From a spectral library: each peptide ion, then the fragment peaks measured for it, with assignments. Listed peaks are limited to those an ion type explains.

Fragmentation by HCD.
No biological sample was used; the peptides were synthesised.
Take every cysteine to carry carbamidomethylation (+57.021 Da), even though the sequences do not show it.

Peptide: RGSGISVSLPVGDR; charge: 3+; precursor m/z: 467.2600
159.113 1 internal SV-CO
169.097 2 internal SV-H2O
169.134 3 internal PV-CO
173.129 2 internal IS-CO
175.119 5 y1
187.108 1 internal SV
197.128 2 internal PV
201.124 1 internal IS
270.648 3 b6-H2O++
272.148 42 y5++
279.654 3 b6++
320.182 5 b7-H2O++
328.690 2 y6++
347.167 8 y3
358.183 2 b4
363.698 18 b8-H2O++
372.704 7 b8++
443.273 2 a5
446.236 8 y4
471.267 12 b5
525.279 2 y5-H2O
526.264 3 y5-NH3
540.289 12 b6-H2O
543.288 100 y5
558.300 17 b6
629.373 3 a7
656.373 5 y6
657.369 10 b7
716.405 1 a8
726.389 26 b8-H2O
743.405 12 y7
744.401 21 b8
829.489 5 a9
857.485 8 b9
Conf.: 99%